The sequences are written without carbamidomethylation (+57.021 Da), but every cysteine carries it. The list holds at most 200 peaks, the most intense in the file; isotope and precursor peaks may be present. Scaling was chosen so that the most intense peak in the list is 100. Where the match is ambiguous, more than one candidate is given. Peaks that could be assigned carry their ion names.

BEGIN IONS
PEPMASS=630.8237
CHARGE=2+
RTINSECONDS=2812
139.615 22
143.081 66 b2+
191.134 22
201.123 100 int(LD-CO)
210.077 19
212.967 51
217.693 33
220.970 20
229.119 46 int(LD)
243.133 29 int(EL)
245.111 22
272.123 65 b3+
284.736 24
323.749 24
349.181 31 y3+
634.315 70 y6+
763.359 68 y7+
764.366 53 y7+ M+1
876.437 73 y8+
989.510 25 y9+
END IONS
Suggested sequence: AAELLEGLDSSR
Chance of being right: 0.99
Alternative assignments: -
Modified residues: none; Formula: C52H89N15O21; Mass error: -2.3 ppm; Explained intensity: 73%; Bonds covered: 6 of 11; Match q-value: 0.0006; Measured neutral mass: 1259.633 Da

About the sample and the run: Protease: trypsin. Mass spectrometer: Q Exactive HF.